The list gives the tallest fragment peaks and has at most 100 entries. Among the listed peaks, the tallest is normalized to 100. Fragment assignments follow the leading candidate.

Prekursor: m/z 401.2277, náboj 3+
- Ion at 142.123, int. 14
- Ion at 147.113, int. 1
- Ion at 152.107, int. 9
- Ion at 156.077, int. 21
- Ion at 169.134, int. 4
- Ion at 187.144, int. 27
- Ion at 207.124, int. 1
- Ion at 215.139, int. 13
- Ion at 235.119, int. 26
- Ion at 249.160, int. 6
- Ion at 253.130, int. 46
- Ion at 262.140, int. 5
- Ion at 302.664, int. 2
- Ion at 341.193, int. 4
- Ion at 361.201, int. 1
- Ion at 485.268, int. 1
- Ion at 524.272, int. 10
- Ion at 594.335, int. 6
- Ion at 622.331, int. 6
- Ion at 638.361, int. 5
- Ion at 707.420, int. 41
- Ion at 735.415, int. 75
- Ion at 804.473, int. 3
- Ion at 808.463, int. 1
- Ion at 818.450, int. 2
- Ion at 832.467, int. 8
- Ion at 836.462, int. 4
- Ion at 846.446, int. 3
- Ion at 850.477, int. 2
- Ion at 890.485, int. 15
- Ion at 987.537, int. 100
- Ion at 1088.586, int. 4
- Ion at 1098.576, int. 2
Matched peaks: 156.077 [y1 +H], 253.130 [y2 +P], 890.485 [y8], 987.537 [y9 +P], 1088.586 [y10 +T], 215.139 [b2 +LT], 836.462 [b8], 235.119 [y2-H2O], 485.268 [y9-H2O++], 361.201 [b7-H2O++], 818.450 [b8-H2O], 187.144 [a2], 808.463 [a8], 341.193 [int(PSR)], 622.331 [int(PSRPSP)]
Peptide candidates:
  LTPSRPSPLPH (0.98)
Error: -0.2 ppm; Intensity explained: 58%; Bond coverage: 6 of 10; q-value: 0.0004; Measured neutral mass: 1200.661 Da; Termini: one end was not made by the enzyme

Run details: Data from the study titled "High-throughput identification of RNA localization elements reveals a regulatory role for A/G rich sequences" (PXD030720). Material from Mus musculus was analysed. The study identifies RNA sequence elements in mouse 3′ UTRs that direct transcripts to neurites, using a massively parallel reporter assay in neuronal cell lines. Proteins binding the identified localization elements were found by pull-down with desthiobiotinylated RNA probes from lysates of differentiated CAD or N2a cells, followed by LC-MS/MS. Conditions of this sample: material: RNA pull-down eluate from differentiated neuronal cell lysate; extract: desthiobiotinylated RNA affinity purification. Proteolysis: trypsin. Run on Q Exactive HF. Charge deconvolution was applied to those fragments whose charge was readable.